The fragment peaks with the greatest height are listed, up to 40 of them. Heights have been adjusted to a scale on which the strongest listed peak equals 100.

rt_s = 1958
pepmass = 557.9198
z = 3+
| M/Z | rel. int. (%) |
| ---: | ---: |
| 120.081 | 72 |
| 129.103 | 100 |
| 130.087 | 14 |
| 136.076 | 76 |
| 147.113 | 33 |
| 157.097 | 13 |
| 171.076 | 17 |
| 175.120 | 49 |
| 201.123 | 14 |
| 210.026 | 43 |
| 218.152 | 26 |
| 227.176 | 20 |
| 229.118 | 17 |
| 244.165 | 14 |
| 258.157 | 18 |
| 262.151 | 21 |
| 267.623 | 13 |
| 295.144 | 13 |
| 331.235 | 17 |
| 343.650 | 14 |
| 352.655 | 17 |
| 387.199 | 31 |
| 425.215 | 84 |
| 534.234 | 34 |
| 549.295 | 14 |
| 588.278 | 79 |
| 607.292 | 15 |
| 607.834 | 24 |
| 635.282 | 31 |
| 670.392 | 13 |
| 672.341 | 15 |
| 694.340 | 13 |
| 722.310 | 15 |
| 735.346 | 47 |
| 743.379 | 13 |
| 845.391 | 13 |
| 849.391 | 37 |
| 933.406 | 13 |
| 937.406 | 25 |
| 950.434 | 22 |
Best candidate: RTEM[+15.9949]TSTNFYYSR
Conf.: 0.99
Mods: oxidation on M4 | Formula: C71H106N20O25S | Calculated monoisotopic mass: 1670.7359 Da | Share of listed intensity explained: 59% | Bonds covered: 11 of 12 | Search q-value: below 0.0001 | Source protein: Magnesium-protoporphyrin IX methyltransferase, putative chloroplast (PPMT, D7FQ20) | Species: Ectocarpus siliculosus | Observed mass: 1670.738 Da
Interpreted peaks: 120.081 immonium F, 136.076 immonium Y, 175.120 y1, 258.157 b2, 262.151 y2, 267.623 b4²⁺, 352.655 b6-H2O²⁺, 387.199 b3, 425.215 y3, 534.234 b4, 588.278 y4, 635.282 b5, 722.310 b6, 735.346 y5, 849.391 y6, 933.406 y7-NH3, 937.406 b8, 950.434 y7

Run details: The sample under study is from Ectocarpus siliculosus. Recorded for this sample: strain: Ec32; material: histones from isolated nuclei; extract: acid-extracted histones, SDS-PAGE gel band, protease digest. Protease: trypsin. Instrument: Q Exactive HF-X; fragmentation: HCD.